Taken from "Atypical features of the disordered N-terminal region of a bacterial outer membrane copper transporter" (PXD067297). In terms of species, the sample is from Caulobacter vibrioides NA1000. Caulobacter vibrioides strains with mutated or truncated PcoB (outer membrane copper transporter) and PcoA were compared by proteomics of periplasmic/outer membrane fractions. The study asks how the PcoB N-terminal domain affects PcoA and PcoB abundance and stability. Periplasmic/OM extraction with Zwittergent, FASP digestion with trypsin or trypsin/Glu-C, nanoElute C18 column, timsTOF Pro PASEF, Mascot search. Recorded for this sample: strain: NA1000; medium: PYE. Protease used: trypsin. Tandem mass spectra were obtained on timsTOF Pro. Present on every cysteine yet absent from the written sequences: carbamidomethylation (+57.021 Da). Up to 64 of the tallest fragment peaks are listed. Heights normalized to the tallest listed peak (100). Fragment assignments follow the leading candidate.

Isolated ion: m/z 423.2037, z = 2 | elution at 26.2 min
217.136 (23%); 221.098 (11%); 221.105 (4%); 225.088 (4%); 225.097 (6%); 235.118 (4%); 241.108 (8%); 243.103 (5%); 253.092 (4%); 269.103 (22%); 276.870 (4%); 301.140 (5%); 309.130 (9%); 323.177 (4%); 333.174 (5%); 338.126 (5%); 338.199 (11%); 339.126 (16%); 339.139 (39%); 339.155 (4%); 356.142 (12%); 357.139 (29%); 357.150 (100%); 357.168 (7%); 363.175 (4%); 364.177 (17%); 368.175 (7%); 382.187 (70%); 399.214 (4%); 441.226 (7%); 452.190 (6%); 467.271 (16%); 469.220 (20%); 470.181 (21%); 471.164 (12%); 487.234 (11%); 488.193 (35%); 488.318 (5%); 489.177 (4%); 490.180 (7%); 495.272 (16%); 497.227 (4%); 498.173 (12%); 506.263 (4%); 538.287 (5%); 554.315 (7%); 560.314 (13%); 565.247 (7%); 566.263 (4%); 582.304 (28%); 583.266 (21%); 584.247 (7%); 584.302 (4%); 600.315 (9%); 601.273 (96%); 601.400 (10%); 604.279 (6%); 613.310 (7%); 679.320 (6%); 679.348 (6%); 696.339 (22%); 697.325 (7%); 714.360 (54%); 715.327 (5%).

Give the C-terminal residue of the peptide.
N, that is, asparagine.

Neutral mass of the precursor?
Result 844.393 Da; calc: (m/z − 1.00728) × 2.

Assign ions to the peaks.
y3+ +HSN 357.150, y4+ +M 488.193, y5+ +L 601.273, y5++ 301.140, y6+ +L 714.360, y3-H2O+ 339.139, y4-H2O+ 470.181, y4-NH3+ 471.164, y5-H2O+ 583.266, y5-NH3+ 584.247, y6-NH3+ 697.325, a2+ 217.136, internal-HS 225.097, internal-MH 269.103, internal-LMH 382.187, internal-LMHS 469.220, internal-LLMH 495.272

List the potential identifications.
MLLMHSN, probability 95%

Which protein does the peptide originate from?
Elongation factor G (fusA, B8H414), residues 355 to 361.

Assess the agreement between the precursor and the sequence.
The computed m/z is 423.2040; the error is therefore -0.8 ppm.